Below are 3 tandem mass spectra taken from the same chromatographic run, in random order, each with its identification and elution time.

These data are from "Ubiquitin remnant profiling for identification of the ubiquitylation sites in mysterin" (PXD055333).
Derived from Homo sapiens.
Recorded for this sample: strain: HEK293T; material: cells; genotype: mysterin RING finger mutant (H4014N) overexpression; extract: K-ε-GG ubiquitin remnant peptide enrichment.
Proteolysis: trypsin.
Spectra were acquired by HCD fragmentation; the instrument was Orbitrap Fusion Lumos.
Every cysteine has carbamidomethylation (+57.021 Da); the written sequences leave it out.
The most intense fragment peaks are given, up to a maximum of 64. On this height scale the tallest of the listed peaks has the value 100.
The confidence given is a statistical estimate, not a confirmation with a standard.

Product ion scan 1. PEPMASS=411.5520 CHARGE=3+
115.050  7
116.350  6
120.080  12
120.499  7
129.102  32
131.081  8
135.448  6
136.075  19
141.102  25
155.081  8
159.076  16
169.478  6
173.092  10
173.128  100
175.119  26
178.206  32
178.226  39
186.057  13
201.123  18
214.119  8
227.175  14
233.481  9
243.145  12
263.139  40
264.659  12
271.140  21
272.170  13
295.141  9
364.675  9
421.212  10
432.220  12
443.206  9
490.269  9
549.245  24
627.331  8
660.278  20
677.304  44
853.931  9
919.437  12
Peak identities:
- 173.128: a2
- 175.119: y1
- 201.123: b2
- 549.245: y4
- 660.278: y5-NH3
- 677.304: y5
- 919.437: y6
Putative peptide: TVLK[GG]QEMNR
Estimated confidence: 0.99
tR = 38.4 min

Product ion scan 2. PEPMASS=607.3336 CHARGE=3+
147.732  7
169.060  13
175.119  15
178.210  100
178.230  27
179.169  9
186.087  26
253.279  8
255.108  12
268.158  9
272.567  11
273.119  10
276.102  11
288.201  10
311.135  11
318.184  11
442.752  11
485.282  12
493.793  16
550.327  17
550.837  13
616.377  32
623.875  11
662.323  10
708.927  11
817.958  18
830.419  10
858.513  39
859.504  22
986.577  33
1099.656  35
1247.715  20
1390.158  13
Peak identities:
- 169.060: b2-NH3
- 175.119: y1
- 186.087: b2
- 255.108: b3-H2O
- 273.119: b3
- 276.102: int(SMG)
- 288.201: y2
- 318.184: int(GLF)
- 485.282: y7-NH3++
- 493.793: y7++
- 550.327: y8++
- 616.377: y5
- 623.875: y9++
- 708.927: y11++
- 817.958: y13++
- 858.513: y6
- 986.577: y7
- 1099.656: y8
Putative peptide: ANSMGLFLQK[GG]TNIIR
Estimated confidence: 0.99
tR = 75.2 min

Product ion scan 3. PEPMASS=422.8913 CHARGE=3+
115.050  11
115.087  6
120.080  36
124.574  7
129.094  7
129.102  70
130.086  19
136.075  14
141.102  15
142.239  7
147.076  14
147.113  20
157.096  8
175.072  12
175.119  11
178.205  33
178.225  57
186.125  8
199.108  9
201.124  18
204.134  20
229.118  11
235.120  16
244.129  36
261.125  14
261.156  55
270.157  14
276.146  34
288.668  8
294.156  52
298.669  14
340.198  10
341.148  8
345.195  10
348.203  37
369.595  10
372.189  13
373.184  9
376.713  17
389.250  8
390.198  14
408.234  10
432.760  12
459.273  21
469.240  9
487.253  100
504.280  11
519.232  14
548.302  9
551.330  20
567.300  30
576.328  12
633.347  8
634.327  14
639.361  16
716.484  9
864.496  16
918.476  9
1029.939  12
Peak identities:
- 115.050: int(GG)
- 120.080: F immonium
- 129.102: a2
- 130.086: y1-NH3
- 147.113: y1
- 157.096: b2
- 186.125: y2-H2O
- 204.134: y2
- 235.120: int(HP)
- 244.129: y5++
- 261.156: y3
- 276.146: b3-H2O
- 294.156: b3
- 340.198: int(PK[GG])
- 341.148: int(PEGG)
- 372.189: y4-H2O
- 390.198: y4
- 469.240: y5-H2O
- 487.253: y5
- 576.328: int(VHPK[GG])
- 633.347: b5
Putative peptide: GVHPK[GG]FPEGGK
Estimated confidence: 0.99
tR = 36.9 min